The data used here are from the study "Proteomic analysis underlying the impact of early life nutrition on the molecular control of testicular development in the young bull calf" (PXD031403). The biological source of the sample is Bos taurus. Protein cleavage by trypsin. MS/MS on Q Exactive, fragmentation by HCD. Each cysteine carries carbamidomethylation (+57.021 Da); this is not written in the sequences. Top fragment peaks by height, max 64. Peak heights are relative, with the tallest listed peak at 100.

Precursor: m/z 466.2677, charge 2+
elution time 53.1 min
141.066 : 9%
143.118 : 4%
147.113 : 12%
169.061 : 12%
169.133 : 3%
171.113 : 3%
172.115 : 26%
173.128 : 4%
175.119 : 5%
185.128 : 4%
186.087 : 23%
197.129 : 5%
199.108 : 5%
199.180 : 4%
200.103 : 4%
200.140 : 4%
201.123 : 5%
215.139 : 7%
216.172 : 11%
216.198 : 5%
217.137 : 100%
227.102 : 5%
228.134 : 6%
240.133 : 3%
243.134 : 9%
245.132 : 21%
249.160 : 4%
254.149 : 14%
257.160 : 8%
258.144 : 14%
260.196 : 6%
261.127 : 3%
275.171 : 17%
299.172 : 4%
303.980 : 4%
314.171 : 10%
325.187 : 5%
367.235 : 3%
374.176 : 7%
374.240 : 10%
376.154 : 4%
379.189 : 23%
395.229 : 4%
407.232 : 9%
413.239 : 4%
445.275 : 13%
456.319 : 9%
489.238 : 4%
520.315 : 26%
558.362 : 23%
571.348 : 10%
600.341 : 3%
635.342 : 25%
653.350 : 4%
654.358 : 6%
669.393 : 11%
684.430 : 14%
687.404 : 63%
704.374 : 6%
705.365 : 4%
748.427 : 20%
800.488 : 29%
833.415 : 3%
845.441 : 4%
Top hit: MLELAVQK
Reliability: 98%
Other contenders: n/a
Chemical formula: C41H74N10O12S | Monoisotopic mass: 930.5208 Da | Bonds covered: 7 of 7 | Protein: 26S proteasome non-ATPase regulatory subunit 7 (PSMD7, Q3ZBD0) | Residues: 1-8 | Neutral mass: 930.521 Da
Fragment matches: 147.11 [y1]; 275.17 [y2]; 374.24 [y3]; 445.28 [y4]; 558.36 [y5]; 687.40 [y6]; 800.49 [y7]; 245.13 [b2]; 374.18 [b3]; 257.16 [y2-H2O]; 258.14 [y2-NH3]; 669.39 [y6-H2O]; 217.14 [a2]; 143.12 [internal AV-CO]; 171.11 [internal AV]; 185.13 [internal LA]; 200.14 [internal VQ-CO]; 215.14 [internal LE-CO]; 228.13 [internal VQ]; 243.13 [internal LE]; 314.17 [internal ELA]; 413.24 [internal ELAV]
Likely also present: ANLDIM(ox)IK/2 at m/z 467.26, with 186.09 [b2]; 260.20 [y2]; 299.17 [b3]; 407.23 [y3]; 520.32 [y4]; 635.34 [y5]; 748.43 [y6]